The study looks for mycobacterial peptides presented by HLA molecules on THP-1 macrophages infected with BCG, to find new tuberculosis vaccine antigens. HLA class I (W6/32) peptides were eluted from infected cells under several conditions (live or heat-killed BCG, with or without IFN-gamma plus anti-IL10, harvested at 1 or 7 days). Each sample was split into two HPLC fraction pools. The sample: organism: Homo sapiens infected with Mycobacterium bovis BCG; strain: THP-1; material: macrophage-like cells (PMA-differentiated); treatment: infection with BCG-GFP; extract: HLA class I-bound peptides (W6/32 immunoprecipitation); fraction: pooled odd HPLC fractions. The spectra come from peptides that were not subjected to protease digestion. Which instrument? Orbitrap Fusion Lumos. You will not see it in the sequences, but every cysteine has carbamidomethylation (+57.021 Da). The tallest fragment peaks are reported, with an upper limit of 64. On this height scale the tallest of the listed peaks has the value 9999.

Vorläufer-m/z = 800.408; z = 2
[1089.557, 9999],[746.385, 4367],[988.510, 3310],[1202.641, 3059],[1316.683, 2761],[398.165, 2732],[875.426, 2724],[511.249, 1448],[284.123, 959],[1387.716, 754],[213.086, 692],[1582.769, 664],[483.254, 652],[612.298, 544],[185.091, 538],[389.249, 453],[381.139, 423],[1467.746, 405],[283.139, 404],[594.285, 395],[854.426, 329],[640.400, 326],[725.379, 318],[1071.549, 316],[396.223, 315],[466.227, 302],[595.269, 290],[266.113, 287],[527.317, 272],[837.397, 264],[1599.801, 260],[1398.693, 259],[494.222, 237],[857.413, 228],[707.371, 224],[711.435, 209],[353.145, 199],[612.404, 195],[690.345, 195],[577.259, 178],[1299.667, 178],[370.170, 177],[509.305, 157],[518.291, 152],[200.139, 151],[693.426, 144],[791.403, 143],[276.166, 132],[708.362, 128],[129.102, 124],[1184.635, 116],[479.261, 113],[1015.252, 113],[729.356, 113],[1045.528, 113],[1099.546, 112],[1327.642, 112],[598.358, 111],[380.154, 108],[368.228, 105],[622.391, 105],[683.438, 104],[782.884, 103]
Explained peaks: y9 (1089.56), y6 (746.39), y8 (988.51), y10 (1202.64), y11 (1316.68), b4 (398.17), y7 (875.43), b5 (511.25), b3 (284.12), y12 (1387.72), b2 (213.09), a5 (483.25), b6 (612.30), a2 (185.09), y3 (389.25), b4-NH3 (381.14), y13-NH3 (1467.75), int PAN (283.14), b6-H2O (594.29), b8 (854.43), b7 (725.38), y9-H2O (1071.55), int PANI (396.22), b6-NH3 (595.27), b3-H2O (266.11), b8-NH3 (837.40), parent (1599.80), b5-NH3 (494.22), y7-H2O (857.41), b7-H2O (707.37), y11-NH3 (1299.67), a4 (370.17), y4 (518.29), parent-H2O 2+ (791.40), y2 (276.17), y10-H2O (1184.64), y6-NH3 (729.36), b4-H2O (380.15)
Peptide candidates:
1. DPANITLEPMEIRT (confidence 99%)
Molecular formula: C68H114N18O24S; Share of listed intensity explained: 90%; Bonds covered: 10 of 13; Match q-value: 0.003; Order not shown by the fragments: D1-P2, P9-M10, R13-T14